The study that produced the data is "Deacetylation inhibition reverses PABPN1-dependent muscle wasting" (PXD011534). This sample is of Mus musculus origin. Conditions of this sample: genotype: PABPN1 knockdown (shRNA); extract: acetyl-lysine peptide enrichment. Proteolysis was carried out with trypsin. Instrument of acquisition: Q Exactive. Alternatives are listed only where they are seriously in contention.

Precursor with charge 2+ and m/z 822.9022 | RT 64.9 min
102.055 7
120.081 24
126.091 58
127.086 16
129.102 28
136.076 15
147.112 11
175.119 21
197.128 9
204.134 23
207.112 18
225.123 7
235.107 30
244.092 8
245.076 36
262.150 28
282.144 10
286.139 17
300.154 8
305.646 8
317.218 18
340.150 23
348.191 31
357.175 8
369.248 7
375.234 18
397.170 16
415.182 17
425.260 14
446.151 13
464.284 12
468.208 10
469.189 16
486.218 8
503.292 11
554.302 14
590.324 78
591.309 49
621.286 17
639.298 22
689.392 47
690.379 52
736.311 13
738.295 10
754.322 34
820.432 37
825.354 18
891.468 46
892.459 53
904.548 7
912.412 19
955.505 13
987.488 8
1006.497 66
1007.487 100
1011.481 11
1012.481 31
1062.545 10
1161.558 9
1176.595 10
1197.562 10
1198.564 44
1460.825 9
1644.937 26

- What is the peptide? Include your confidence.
  1. [-17.0265]-QLDEK[+42.0106]DAMVSQLSR 0.90

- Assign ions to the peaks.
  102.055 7 imm E
120.081 24 none
126.091 58 imm K(ac)-NH3
127.086 16 none
129.102 28 none
136.076 15 none
147.112 11 none
175.119 21 y_1
197.128 9 a_2
204.134 23 none
207.112 18 b_2-H2O
225.123 7 b_2
235.107 30 none
244.092 8 none
245.076 36 none
262.150 28 y_2
282.144 10 none
286.139 17 none
300.154 8 none
305.646 8 none
317.218 18 none
340.150 23 b_3
348.191 31 none
357.175 8 K[+42.0106]DA internal
369.248 7 none
375.234 18 y_3
397.170 16 DEK[+42.0106]-H2O internal
415.182 17 DEK[+42.0106] internal
425.260 14 none
446.151 13 none
464.284 12 none
468.208 10 none
469.189 16 b_4
486.218 8 EK[+42.0106]DA internal
503.292 11 y_4
554.302 14 none
590.324 78 y_5
591.309 49 none
621.286 17 b_5-H2O
639.298 22 b_5
689.392 47 y_6
690.379 52 none
736.311 13 b_6-H2O
738.295 10 none
754.322 34 b_6
820.432 37 y_7
825.354 18 b_7
891.468 46 y_8
892.459 53 none
904.548 7 none
912.412 19 none
955.505 13 none
987.488 8 none
1006.497 66 y_9
1007.487 100 none
1011.481 11 none
1012.481 31 none
1062.545 10 none
1161.558 9 none
1176.595 10 y_10
1197.562 10 none
1198.564 44 none
1460.825 9 none
1644.937 26 none
Another precursor seems to contribute: SFLVWVNEEDHLR (2+), giving b_2 at 235.107, b_3 at 348.191, y_3 at 425.260, y_7 at 912.412, y_8 at 1011.481, y_9 at 1197.562